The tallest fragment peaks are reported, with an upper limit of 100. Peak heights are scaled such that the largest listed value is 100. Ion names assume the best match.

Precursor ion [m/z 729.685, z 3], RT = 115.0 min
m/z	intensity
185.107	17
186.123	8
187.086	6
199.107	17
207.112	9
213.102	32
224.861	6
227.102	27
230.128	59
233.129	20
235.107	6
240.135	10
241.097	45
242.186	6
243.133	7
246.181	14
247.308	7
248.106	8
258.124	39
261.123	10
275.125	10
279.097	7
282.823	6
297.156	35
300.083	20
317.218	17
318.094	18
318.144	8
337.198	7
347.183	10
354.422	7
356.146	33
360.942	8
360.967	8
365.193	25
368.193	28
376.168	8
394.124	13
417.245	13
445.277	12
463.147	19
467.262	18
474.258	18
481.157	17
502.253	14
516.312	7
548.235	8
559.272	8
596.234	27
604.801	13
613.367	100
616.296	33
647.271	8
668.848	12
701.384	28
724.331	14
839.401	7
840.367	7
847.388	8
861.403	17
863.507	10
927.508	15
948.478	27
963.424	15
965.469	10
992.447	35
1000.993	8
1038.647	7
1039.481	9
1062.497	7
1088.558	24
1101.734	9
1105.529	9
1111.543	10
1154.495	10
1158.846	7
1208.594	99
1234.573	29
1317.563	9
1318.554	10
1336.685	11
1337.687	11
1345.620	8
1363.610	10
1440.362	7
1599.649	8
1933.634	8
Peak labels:
246.181 → y2 +VK
317.218 → y3 +A
445.277 → y4 +Q
516.312 → y5 +A
613.367 → y6 +P
948.478 → y9 +GYD
1111.543 → y10 +Y
1208.594 → y11 +P
604.801 → y11++
1336.685 → y12 +K
668.848 → y12++
965.469 → y17++
258.124 → b2 +WA
230.128 → a2
297.156 → int PAQ
300.083 → int DDS-H2O
318.094 → int DDS
318.144 → int PYG
368.193 → int PAQA
394.124 → int YDD
467.262 → int PAQAV
481.157 → int YDDS
596.234 → int PYGYD
1337.687 → y12 M+1
Interpretation: WAYDDSIKPYGYDPAQAVK, confident, 99%
Modified residues: none; Matched intensity: 43%; Source protein: Peptide ABC transporter, periplasmic peptide-binding protein (CT1632, Q8KBZ8); Protein positions: 340-358; Taxon: Chlorobaculum tepidum; Measured neutral mass: 2186.033 Da

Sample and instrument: The sample analysed here came from Chlorobaculum tepidum TLS. Sample conditions: material: whole cell lysate; time: 20 hours post incubation. Digested with trypsin. Fragmentation type: HCD.